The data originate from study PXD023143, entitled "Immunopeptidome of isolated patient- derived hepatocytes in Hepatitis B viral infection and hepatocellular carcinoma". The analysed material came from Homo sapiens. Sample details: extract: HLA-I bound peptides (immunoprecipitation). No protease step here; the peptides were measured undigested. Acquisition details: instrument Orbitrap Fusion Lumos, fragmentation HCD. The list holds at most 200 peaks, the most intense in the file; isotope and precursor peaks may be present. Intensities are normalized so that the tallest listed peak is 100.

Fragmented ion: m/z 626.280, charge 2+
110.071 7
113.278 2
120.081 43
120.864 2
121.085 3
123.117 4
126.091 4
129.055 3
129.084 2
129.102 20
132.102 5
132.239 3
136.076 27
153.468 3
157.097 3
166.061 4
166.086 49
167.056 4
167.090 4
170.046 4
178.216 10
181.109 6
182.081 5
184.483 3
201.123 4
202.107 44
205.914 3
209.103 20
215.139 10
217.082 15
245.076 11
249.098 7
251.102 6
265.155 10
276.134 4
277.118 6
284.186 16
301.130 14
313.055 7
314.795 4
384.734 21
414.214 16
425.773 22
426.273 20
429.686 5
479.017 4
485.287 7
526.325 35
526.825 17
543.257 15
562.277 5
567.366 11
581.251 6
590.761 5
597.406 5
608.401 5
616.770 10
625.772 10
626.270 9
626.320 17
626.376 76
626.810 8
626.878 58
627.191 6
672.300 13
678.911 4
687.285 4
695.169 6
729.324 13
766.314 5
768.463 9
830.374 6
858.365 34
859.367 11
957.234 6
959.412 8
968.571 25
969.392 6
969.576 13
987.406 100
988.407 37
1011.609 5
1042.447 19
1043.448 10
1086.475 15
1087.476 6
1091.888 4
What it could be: {"YHIEEGEEVF": 0.99}
Molecular formula: C57H78N12O20
Monoisotopic mass: 1250.5455 Da
Explained intensity: 38%
Protein match: 3-hydroxyanthranilate 3,4-dioxygenase (HAAO, P46952)
Taxon: Homo sapiens
Stretches of unproven order: Y1-H2
Fragment ions:
110.07	immonium H
120.08	immonium F
121.09	immonium F 13C
136.08	immonium Y
166.09	y(1)+
167.09	y(1)+ 13C
265.16	y(2)+
301.13	b(2)+
414.21	b(3)+
429.69	b(7)++
543.26	b(4)+
672.30	b(5)+
729.32	b(6)+
830.37	a(7)+
858.37	b(7)+
859.37	b(7)+ 13C
959.41	a(8)+
969.39	b(8)-H2O+
987.41	b(8)+
988.41	b(8)+ 13C
1086.48	b(9)+
1087.48	b(9)+ 13C